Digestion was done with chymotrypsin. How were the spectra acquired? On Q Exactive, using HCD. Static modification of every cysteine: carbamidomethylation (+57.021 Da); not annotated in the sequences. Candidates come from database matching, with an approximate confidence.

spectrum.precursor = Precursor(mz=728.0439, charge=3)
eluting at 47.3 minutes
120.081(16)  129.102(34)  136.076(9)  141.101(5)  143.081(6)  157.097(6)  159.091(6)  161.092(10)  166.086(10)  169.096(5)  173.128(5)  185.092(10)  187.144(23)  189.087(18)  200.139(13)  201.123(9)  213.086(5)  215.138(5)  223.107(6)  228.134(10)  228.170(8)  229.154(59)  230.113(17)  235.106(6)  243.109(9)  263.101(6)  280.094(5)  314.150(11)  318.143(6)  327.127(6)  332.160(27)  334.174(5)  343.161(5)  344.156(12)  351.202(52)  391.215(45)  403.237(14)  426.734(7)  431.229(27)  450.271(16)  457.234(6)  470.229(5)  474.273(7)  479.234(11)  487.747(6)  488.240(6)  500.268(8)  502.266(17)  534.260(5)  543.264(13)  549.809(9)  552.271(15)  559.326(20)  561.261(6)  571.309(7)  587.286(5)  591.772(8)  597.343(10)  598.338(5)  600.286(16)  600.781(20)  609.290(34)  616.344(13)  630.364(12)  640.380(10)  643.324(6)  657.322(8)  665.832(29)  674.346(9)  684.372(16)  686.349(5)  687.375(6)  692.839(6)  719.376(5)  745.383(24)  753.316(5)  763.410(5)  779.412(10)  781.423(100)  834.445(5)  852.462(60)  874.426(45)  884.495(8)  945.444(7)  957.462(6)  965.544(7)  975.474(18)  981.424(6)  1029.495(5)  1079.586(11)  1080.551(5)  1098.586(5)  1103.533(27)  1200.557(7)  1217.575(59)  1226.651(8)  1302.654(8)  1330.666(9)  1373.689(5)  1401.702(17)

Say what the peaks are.
y1 (166.086); y2 (223.107); y3 (351.202); y4 (450.271); y5 (597.343); y6 (684.372); y7 (781.423); y7^2+ (391.215); y8 (852.462); y8^2+ (426.734); y9 (965.544); y10 (1079.586); y13^2+ (719.376); b2 (189.087); b5 (561.261); b6 (674.346); b7 (745.383); b8 (874.426); b9 (975.474); b9^2+ (488.240); b10 (1103.533); b10^2+ (552.271); b11 (1217.575); b11^2+ (609.290); b12 (1330.666); b12^2+ (665.832); b13 (1401.702); y3-NH3 (334.174); y7-H2O (763.410); y8-H2O (834.445); y9-H2O^2+ (474.273); b6-NH3 (657.322); b9-H2O (957.462); b9-H2O^2+ (479.234); b10-H2O^2+ (543.264); b11-NH3 (1200.557); b11-H2O^2+ (600.286); b11-NH3^2+ (600.781); b13-NH3^2+ (692.839); a2 (161.092); int(AP-CO) (141.101); int(PS-CO) (157.097); int(AP) (169.096); int(PS) (185.092); int(NI-CO) (200.139); int(NI) (228.134); int(VK) (228.170); int(TQ) (230.113); int(SF) (235.106); int(QN) (243.109); int(PSF-H2O) (314.150); int(PSF) (332.160); int(TQN) (344.156); int(PSFV) (431.229); int(PSFVK) (559.326); int(PSFVKG) (616.344); imm(F) (120.081)

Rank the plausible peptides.
STSERLAETQNIAPSFVKGF
ID confidence: 99%

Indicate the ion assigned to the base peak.
That peak, m/z 781.423, is y7: the last 7 residues (PSFVKGF), charge 1+.

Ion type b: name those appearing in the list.
b2, b5, b6, b7, b8, b9, b10, b11, b12 and b13.